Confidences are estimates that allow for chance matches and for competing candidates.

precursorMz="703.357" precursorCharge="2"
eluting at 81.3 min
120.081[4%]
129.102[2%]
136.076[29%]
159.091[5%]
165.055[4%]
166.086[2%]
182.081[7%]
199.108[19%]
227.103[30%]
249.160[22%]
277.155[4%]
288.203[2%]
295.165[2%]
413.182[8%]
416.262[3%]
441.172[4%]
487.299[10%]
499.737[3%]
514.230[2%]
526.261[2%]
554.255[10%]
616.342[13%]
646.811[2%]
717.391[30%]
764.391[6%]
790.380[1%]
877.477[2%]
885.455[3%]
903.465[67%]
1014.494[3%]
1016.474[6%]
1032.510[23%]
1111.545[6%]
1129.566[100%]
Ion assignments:
288.203: y2
416.262: y3
487.299: y4
616.342: y5
717.391: y6
903.465: y7
1032.510: y8
1129.566: y9
646.811: y10++
277.155: b2
790.380: b6
885.455: y7-H2O
1014.494: y8-H2O
1111.545: y9-H2O
249.160: a2
199.108: int PE-CO
227.103: int PE
413.182: int PEW
514.230: int PEWT
136.076: Y immonium
159.091: W immonium
Best hit: LYPEWTEAQRL
Confidence: 99%
Formula: C65H96N16O19 | Backbone bonds with an ion: 9 of 10 | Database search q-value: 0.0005 | Organism: Homo sapiens | Measured neutral mass: 1404.699 Da | Order not shown by the fragments: R10-L11

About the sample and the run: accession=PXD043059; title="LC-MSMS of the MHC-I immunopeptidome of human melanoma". Source species: Homo sapiens. Experimental condition: extract: MHC class I immunoprecipitated peptides. Prep note: protease digestion skipped. The instrument in this experiment was orbitrap.